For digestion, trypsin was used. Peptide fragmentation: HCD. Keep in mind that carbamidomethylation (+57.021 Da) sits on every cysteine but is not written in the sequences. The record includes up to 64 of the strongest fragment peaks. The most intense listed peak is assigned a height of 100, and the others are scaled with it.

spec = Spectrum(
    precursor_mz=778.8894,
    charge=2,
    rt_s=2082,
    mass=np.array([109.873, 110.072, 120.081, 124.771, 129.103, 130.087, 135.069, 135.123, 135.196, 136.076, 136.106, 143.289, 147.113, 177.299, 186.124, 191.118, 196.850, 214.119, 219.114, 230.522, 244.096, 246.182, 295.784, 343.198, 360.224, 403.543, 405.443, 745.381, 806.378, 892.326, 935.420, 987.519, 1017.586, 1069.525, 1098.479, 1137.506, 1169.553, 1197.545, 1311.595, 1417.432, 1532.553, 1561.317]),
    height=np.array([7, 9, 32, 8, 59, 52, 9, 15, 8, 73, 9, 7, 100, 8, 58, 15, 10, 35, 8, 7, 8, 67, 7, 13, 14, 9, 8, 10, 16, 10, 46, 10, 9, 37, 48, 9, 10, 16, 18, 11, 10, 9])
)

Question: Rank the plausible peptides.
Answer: NVASRYDEYVNVK
Confidence: almost certain
Lower-ranked matches: n/a

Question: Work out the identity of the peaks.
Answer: 147.113 (y1+), 246.182 (y2+), 360.224 (y3+), 214.119 (b2+), 806.378 (b7+), 935.420 (b8+), 1098.479 (b9+), 1197.545 (b10+), 1311.595 (b11+), 129.103 (y1-H2O+), 130.087 (y1-NH3+), 343.198 (y3-NH3+), 186.124 (a2+), 1169.553 (a10+), 136.076 (immonium Y)